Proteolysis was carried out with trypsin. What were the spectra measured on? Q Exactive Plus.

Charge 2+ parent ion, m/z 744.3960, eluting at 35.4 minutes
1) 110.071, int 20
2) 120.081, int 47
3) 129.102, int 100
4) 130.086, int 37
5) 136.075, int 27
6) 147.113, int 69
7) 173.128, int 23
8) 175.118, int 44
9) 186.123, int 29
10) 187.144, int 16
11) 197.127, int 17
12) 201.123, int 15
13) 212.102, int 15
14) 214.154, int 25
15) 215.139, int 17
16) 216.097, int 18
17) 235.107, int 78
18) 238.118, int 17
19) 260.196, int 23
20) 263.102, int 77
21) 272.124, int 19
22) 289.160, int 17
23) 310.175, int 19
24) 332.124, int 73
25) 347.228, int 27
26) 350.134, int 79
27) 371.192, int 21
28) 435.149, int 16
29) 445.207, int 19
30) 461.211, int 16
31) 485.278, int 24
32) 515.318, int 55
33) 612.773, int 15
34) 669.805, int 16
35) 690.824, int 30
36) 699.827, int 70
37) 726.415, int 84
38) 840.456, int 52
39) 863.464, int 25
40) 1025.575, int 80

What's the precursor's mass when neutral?
Taking the proton mass 1.00728 off the m/z and then multiplying by 2 gives 1486.777 Da.

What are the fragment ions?
147.113	y1
260.196	y2
347.228	y3
515.318	y5
726.415	y7
840.456	y8
1025.575	y10
263.102	b2
350.134	b3
129.102	y1-H2O
130.086	y1-NH3
332.124	b3-H2O
445.207	b4-H2O
235.107	a2
173.128	int SI-CO
186.123	int GK
201.123	int SI
212.102	int NP
120.081	Imm-F

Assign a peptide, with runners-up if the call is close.
DFSIGKNPNPASIK - 0.99

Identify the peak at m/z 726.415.
The peak at m/z 726.415 is the ion y7, which here means the last 7 residues (PNPASIK), charge 1+.

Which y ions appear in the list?
y1, y2, y3, y5, y7, y8 and y10.